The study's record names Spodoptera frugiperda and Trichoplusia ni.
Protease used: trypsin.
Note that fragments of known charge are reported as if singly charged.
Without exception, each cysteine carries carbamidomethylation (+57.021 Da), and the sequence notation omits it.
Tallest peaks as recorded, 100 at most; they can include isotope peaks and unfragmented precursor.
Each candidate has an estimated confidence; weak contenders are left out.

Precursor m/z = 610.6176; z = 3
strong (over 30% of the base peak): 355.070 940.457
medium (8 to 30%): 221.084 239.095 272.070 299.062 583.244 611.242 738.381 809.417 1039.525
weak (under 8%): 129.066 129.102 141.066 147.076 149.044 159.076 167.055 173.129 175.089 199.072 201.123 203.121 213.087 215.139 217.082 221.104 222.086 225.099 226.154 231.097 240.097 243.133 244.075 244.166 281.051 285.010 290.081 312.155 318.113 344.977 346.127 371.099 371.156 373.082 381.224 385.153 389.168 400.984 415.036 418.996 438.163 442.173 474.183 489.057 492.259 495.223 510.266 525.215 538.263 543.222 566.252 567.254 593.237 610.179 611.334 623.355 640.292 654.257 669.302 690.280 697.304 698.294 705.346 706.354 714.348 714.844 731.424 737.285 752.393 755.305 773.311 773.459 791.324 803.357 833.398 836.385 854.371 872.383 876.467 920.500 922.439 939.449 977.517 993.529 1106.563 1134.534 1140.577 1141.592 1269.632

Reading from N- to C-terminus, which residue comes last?
K, that is, lysine.

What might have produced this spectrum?
#1 ECLGTETVMADIEHPK (confidence 0.99)

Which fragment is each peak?
244.166 -> y2 | 381.224 -> y3 | 510.266 -> y4 | 623.355 -> y5 | 738.381 -> y6 | 809.417 -> y7 | 940.457 -> y8 | 1039.525 -> y9 | 1140.577 -> y10 | 714.348 -> y13^2 | 290.081 -> b2 | 690.280 -> b6 | 791.324 -> b7 | 129.102 -> y1-H2O | 226.154 -> y2-H2O | 492.259 -> y4-H2O | 922.439 -> y8-H2O | 705.346 -> y13-H2O^2 | 272.070 -> b2-H2O | 385.153 -> b3-H2O | 442.173 -> b4-H2O | 543.222 -> b5-H2O | 773.311 -> b7-H2O | 872.383 -> b8-H2O | 318.113 -> internal MAD | 389.168 -> internal GTET | 495.223 -> internal DIEH | 714.844 -> y13^2+i

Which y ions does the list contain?
y2, y3, y4, y5, y6, y7, y8, y9, y10 and y13.

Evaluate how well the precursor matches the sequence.
With a calculated m/z of 610.6185, the error comes to -1.4 ppm.

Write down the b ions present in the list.
b2, b6 and b7.

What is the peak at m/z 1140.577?
That peak, m/z 1140.577, is y10: the last 10 residues (TVMADIEHPK), charge 1+.